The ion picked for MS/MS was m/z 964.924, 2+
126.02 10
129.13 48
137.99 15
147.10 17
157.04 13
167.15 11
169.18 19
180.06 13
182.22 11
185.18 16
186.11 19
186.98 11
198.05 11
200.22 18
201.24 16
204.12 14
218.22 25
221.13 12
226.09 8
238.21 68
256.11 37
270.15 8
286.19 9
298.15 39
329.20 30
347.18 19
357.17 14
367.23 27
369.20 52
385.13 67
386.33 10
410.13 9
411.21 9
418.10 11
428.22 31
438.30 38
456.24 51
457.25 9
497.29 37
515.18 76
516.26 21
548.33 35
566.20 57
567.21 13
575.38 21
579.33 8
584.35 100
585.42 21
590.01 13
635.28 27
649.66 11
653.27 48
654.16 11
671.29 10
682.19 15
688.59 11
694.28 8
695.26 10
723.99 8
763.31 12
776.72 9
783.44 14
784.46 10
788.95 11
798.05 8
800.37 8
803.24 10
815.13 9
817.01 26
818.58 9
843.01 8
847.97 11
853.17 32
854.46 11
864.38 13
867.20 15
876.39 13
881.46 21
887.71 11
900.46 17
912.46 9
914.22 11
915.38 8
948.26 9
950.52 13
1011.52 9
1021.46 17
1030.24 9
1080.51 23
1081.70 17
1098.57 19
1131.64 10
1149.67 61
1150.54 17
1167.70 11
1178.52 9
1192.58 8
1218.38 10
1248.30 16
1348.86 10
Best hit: SPAEAKS(+79.97)PAEAKS(+79.97)PAEAK [0.99]
Modifications: phosphorylation on S7 and phosphorylation on S13
Chemical formula: C75H127N21O34P2
Explained intensity: 53%
Cleavages seen: 12 of 17
Organism: Mus musculus
Precursor neutral mass: 1927.833 Da
Assigned peaks: y(1)-H2O at 129.13, y(1) at 147.10, a(2) at 157.04, b(2)-H2O at 167.15, b(2) at 185.18, y(2) at 218.22, b(3)-H2O at 238.21, b(3) at 256.11, y(3)-H2O at 329.20, y(3) at 347.18, a(4) at 357.17, b(4)-H2O at 367.23, b(4) at 385.13, b(4) isotope at 386.33, a(5) at 428.22, b(5)-H2O at 438.30, b(5) at 456.24, b(5) isotope at 457.25, y(5) at 515.18, y(5) isotope at 516.26, b(6) at 584.35, b(6) isotope at 585.42, y(11)^2 at 590.01, b(7)-H3PO4 at 653.27, b(7)-H3PO4 isotope at 654.16, y(6) at 682.19, y(8)-H3PO4 at 783.44, b(17)-H3PO4^2 at 843.01, y(8) at 881.46, y(9)-H3PO4 at 912.46, b(10)-H3PO4 at 950.52, b(11)-H3PO4 at 1021.46, y(11)-H3PO4 at 1080.51, y(11)-H3PO4 isotope at 1081.70, b(12)-H3PO4 at 1149.67, b(12)-H3PO4 isotope at 1150.54, y(11) at 1178.52

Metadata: The sample was obtained from Mus musculus. Experimental condition: material: spinal cord lysate; extract: SDS-PAGE gel slice, in-gel trypsin digest. The mass spectrometer used for acquisition was Orbitrap Fusion Lumos. Fragment tolerance: 0.5 m/z.